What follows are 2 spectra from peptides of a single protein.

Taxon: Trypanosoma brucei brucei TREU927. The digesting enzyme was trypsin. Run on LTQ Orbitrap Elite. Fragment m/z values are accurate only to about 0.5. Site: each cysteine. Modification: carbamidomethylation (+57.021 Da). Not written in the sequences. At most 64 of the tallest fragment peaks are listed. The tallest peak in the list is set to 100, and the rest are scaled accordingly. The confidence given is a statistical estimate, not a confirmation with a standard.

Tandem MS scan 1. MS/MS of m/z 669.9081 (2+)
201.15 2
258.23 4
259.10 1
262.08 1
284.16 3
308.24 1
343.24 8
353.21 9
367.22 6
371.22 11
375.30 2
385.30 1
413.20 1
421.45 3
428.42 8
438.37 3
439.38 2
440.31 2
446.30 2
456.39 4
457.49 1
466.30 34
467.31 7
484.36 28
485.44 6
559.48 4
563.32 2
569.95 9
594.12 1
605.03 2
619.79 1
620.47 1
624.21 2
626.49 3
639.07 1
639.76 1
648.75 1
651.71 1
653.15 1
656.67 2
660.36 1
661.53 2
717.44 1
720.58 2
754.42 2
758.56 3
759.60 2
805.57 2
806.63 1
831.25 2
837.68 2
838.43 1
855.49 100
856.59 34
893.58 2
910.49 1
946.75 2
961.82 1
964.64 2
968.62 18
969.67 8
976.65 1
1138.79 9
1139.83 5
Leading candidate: TVGLLPAQLALSR
Match confidence: 99%
Could also be: n/a
Interpreted peaks: 855.49: y8, 466.30: b5-H2O, 856.59: y8 M+1, 484.36: b5, 968.62: y9, 371.22: b4, 353.21: b4-H2O, 569.95: y11^2+, 1138.79: y11, 343.24: a4, 969.67: y9 M+1, 485.44: b5 M+1, 1139.83: y11 M+1, 559.48: y5, 258.23: b3, 456.39: a5, 758.56: y7, 837.68: y8-H2O, 946.75: b10-H2O, 759.60: y7 M+1

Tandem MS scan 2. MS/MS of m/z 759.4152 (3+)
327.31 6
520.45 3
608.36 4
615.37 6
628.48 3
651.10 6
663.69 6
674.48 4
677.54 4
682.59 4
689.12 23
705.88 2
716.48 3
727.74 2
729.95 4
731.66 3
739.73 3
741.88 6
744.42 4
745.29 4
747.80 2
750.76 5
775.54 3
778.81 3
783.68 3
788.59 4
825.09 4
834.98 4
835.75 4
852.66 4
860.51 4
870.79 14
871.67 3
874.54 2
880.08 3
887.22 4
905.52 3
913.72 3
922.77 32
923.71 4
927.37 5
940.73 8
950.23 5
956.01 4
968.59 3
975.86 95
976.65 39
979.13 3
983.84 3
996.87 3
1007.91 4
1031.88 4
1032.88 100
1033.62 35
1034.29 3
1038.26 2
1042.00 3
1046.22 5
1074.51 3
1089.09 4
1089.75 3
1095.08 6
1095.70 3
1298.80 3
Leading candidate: VLNPLAIDDYKWDQLVVFK
Match confidence: 99%
Could also be: n/a
Interpreted peaks: 1032.88: y17^2+, 975.86: y16^2+, 689.12: y17^3+, 870.79: y14^2+, 327.31: b3, 834.98: y13^2+, 1089.09: y18^2+, 608.36: b6, 716.48: y6-NH3

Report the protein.
Uncharacterized protein (Tb07.13M20.420, Q57YA9).

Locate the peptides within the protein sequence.
TVGLLPAQLALSR (15-27), VLNPLAIDDYKWDQLVVFK (276-294).

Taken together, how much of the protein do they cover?
They cover 10% of the protein, 32 of its 309 residues.